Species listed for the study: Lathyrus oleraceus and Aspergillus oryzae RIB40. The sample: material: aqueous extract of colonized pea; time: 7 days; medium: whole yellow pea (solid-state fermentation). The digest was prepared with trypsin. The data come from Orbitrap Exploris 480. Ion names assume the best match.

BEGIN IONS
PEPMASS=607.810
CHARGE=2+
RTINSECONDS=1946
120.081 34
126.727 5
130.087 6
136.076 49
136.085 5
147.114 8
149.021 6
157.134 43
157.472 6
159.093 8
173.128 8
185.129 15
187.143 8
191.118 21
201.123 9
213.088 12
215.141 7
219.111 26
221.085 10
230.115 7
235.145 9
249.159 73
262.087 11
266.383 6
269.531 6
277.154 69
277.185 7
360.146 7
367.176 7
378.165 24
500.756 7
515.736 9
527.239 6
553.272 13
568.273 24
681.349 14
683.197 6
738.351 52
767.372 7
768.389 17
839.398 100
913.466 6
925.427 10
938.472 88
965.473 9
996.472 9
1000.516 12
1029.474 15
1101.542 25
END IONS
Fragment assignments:
* 553.272 = y5
* 738.351 = y7 +GQ
* 839.398 = y8 +T
* 938.472 = y9 +V
* 277.154 = b2 +IY
* 965.473 = b9-H2O
* 249.159 = a2
* 173.128 = int(VT-CO)
* 201.123 = int(VT)
* 136.076 = Y immonium
Possible peptides:
* IYVTGQSYAGR (confidence 99%)
PTMs: none
Chemical formula: C54H83N15O17
Calculated mass: 1213.6091 Da
Explained intensity: 50%
Backbone bonds with an ion: 4 of 10
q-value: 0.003
Protein match: DNA, SC113 (AO090120000232, Q2U6H7)
Protein's organism: Aspergillus oryzae
Neutral mass: 1213.605 Da
Stretches of unproven order: I1-Y2, G5-Q6, S7-R11